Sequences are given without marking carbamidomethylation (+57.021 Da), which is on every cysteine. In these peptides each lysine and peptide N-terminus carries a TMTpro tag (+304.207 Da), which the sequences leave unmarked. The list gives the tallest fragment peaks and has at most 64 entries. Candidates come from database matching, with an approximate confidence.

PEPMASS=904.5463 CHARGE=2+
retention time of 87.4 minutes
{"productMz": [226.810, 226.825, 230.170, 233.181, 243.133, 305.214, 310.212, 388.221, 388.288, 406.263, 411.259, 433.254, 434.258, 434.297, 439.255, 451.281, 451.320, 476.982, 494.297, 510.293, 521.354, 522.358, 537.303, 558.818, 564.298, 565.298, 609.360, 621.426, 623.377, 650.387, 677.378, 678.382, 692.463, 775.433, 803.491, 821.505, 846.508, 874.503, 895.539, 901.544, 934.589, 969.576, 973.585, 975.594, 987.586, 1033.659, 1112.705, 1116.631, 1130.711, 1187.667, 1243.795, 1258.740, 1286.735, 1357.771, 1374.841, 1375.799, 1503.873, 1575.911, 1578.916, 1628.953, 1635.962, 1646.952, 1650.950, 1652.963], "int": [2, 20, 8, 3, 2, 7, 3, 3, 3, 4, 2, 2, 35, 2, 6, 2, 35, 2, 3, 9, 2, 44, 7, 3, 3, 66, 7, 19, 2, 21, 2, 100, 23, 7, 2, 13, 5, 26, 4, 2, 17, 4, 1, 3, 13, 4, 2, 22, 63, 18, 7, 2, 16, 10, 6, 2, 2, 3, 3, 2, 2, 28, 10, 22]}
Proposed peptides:
1. EMLPVLEAVAK: near certain
Backbone bonds with an ion: 10 of 10
Measured neutral mass: 1807.078 Da
Order not fixed by the main ion series: none
Peak assignments:
243.133,internal-LE
305.214,tag ion
310.212,internal-LPV
406.263,a1
411.259,y5(2+)
434.258,b1
434.297,y1-17
439.255,internal-PVLE
451.320,y1
510.293,internal-PVLEA
522.358,y2
537.303,a2
565.298,b2
609.360,internal-PVLEAV
621.426,y3
650.387,a3
678.382,b3
692.463,y4
775.433,b4
803.491,y5-18
821.505,y5
846.508,a5
874.503,b5
895.539,p-18(2+)
934.589,y6
969.576,b6-18
987.586,b6
1033.659,y7
1112.705,y8-18
1116.631,b7
1130.711,y8
1187.667,b8
1243.795,y9
1258.740,a9
1286.735,b9
1357.771,b10
1374.841,y10

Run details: Cleavage enzyme: trypsin. Which instrument? Orbitrap Fusion Lumos.